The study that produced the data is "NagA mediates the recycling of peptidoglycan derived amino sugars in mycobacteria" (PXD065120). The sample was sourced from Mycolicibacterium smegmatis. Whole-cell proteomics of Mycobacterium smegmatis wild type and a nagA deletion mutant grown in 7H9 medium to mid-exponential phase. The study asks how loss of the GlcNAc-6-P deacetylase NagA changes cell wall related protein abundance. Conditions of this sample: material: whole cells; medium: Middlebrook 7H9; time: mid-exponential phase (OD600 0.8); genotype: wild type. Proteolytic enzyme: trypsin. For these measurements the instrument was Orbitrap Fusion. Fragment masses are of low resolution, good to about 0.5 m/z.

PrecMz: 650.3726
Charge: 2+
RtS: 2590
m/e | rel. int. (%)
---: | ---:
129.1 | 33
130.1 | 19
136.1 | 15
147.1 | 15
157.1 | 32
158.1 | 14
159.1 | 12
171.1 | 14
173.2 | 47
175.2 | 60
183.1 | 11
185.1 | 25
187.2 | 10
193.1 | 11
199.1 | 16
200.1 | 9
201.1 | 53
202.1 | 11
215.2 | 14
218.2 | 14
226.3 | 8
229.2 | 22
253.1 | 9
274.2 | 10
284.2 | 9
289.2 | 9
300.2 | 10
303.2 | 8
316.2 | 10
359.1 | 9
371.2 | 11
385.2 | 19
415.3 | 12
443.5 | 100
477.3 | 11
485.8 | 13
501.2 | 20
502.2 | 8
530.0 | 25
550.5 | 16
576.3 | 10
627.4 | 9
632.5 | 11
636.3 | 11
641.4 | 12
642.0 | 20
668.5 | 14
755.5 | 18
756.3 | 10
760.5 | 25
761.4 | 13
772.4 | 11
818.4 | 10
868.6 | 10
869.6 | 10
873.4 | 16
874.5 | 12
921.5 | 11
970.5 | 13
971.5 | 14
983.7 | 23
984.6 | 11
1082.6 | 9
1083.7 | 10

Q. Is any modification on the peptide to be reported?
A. No reportable modification.

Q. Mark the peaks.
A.
157.1 → y1-H2O
173.2 → a2
175.2 → y1
183.1 → b2-H2O
201.1 → b2
300.2 → b3
385.2 → y3
415.3 → b4
443.5 → y8^2+
550.5 → y10^2+
641.4 → precursor-H2O^2+
755.5 → y7-NH3
756.3 → y7-NH3 isotope
772.4 → y7
1082.6 → y10-NH3

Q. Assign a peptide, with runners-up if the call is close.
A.
* SLVDLSGSRPLR	99%

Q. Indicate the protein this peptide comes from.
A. Phosphomannomutase/phosphoglucomutase (MSMEG_1834, A0QTG6), residues 166 to 177.

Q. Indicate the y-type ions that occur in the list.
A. y1, y3, y7, y8 and y10.